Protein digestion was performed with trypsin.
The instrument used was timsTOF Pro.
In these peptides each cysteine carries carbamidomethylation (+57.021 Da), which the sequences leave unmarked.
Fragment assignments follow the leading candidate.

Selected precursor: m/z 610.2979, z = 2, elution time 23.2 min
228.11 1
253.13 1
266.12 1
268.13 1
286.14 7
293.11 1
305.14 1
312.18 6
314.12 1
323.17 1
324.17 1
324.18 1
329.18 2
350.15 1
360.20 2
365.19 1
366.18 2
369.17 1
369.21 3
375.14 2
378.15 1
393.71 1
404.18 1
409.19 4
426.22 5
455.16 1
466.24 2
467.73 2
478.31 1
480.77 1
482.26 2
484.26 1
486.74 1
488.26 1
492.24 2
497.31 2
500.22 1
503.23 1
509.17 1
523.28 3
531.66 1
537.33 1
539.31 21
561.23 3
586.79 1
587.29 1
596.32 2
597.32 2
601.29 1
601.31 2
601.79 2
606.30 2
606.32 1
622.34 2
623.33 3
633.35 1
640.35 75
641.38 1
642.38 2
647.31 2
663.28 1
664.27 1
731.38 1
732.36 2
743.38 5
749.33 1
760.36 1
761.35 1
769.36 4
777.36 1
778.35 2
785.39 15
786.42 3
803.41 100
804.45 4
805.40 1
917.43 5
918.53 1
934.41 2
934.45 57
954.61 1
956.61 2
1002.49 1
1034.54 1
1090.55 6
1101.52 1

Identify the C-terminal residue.
R (arginine).

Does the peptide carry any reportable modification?
No, there is none to report.

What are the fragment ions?
268.13 = b3-H2O, 286.14 = b3, 312.18 = y2, 365.19 = int(INH), 409.19 = y3-NH3, 426.22 = y3, 466.24 = int(TINH), 467.73 = y7++, 492.24 = int(YTIN), 539.31 = y4, 601.29 = prec-H2O++, 601.79 = prec-NH3++, 622.34 = y5-H2O, 623.33 = y5-NH3, 640.35 = y5, 663.28 = b6-H2O, 785.39 = y6-H2O, 803.41 = y6, 917.43 = y7-NH3, 934.45 = y7, 1090.55 = y9

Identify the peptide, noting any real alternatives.
EGVMYTINHR
Assignment confidence: 99%
Runners-up: none found

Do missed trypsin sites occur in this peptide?
No site was missed.